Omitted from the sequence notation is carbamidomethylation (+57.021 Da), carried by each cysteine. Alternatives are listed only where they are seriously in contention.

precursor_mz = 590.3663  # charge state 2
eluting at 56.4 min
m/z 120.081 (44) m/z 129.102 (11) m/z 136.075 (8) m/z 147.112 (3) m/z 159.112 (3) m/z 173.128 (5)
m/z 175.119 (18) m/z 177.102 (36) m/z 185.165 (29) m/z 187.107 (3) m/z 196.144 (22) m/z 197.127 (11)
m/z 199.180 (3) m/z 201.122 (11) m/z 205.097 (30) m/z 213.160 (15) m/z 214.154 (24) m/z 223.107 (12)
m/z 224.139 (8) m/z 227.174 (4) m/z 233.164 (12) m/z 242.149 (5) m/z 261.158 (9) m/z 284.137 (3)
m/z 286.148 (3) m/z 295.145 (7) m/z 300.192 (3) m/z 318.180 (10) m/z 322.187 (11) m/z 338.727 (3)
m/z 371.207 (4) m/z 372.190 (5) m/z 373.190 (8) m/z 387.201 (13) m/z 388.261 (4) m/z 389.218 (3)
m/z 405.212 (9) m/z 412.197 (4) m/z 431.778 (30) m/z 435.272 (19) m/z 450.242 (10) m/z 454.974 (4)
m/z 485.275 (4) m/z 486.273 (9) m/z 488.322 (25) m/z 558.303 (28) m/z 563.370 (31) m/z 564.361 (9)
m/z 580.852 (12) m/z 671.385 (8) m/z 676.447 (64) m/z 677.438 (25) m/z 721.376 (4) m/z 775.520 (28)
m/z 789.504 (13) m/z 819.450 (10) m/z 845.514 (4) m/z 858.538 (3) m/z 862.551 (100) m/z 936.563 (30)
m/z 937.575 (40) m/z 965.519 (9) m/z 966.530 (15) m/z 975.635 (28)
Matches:
  GFISVLKLFR - almost certain
Elemental formula: C58H94N14O12
Error: +0.4 ppm
Share of listed intensity explained: 62%
Backbone bonds with an ion: 8 of 9
From protein: Solute carrier family 2, facilitated glucose transporter member 5 (SLC2A5, P22732)
Observed mass: 1178.718 Da
Stretches of unproven order: G1-F2
What each peak is:
y7 862.551
y5 676.447
imm(F) 120.081
a2 177.102
y4 563.370
y7^2 431.778
b2 205.097
internal VL-28 185.165
y6 775.520
y8 975.635
y8^2 488.322
y3 435.272
y1 175.119
internal VL 213.160
b4-18 387.201
internal FI-28 233.164
internal IS 201.122
y2 322.187
b3 318.180
internal FI 261.158
b4 405.212
b5-18 486.273
internal IS-28 173.128
y6^2 388.261
y7-17 845.514
internal SV-28 159.112
internal SV 187.107
b8 858.538
internal ISV 300.192
y5^2 338.727

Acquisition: Source organism: Homo sapiens. Ions fragmented via HCD.